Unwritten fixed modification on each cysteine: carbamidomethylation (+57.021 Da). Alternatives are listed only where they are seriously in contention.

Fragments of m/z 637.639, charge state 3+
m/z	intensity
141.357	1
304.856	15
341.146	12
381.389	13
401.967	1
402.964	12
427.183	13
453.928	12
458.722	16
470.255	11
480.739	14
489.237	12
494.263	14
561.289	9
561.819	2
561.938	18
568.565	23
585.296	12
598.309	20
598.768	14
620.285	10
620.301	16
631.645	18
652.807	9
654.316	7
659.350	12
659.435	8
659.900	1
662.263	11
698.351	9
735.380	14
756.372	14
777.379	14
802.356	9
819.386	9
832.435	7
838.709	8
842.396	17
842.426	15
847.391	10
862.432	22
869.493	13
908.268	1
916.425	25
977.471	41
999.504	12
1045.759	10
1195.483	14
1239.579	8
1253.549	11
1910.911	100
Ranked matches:
- EVESARPPEPCVDAAQR (probable)
Chemical formula: C78H127N25O29S; Theoretical neutral mass: 1909.8952 Da; Intensity explained: 42%; Neutral mass: 1909.895 Da; Residues whose order the peaks leave open: E1-E3, S4-A5, P7-E9, V12-R17
Peak identities: 427.183 -> b4-H2O, 458.722 -> y8^2, 489.237 -> b9-H2O^2, 620.285 -> y11^2, 631.645 -> parent-H2O^3, 654.316 -> b6-H2O, 659.350 -> y6, 698.351 -> y12^2, 777.379 -> y14^2, 802.356 -> y7-NH3, 819.386 -> y7, 916.425 -> y8, 977.471 -> b9-H2O, 1239.579 -> y11, 1910.911 -> parent

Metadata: Organism(s): Chlamydomonas reinhardtii. The study asks how mitochondrial complex I, including the ferredoxin bridge and carbonic anhydrase domain, is assembled in Chlamydomonas reinhardtii, focusing on the assembly factor NDUFAF3. Mitochondria from a strain with C-terminally 3xFLAG-tagged NDUFAF3 were used for anti-FLAG immunoprecipitations, compared with wild-type mitochondria. Protein G immunoprecipitations with or without TYKY antibodies were also run, and interacting proteins were identified by mass spectrometry. Experimental condition: material: purified mitochondria; extract: immunoprecipitation eluate. Digestion: trypsin. Measured on Q Exactive.